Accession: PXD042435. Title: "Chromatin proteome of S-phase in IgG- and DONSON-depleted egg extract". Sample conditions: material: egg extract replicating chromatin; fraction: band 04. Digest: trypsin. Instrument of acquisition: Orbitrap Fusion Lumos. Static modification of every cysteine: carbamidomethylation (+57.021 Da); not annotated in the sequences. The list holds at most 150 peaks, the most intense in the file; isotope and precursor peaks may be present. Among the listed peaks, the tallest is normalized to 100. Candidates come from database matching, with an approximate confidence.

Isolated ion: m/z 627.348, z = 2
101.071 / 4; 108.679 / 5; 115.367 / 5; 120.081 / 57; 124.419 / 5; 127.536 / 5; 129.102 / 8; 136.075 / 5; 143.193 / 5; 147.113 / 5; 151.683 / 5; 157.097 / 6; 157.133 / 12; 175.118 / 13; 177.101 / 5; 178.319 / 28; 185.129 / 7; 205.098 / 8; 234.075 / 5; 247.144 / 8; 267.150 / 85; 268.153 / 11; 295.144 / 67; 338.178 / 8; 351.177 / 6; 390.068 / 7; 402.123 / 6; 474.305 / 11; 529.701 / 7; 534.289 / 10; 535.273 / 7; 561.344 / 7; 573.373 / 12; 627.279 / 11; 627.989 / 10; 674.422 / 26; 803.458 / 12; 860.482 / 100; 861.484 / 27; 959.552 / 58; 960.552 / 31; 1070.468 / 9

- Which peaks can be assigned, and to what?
  y8 at 860.482, a2 at 267.150, b2 at 295.144, y9 at 959.552, immonium F at 120.081, y9 13C at 960.552, y8 13C at 861.484, y6 at 674.422, y1 at 175.118, y7 at 803.458, y5 at 573.373, y4 at 474.305, a2 13C at 268.153, internal-VG-CO at 129.102, internal-FV at 247.144, internal-VG at 157.097

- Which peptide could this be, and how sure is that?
  FFVGETVTVVR
Assignment confidence: 99%

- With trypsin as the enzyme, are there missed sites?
  Missed cleavages: none.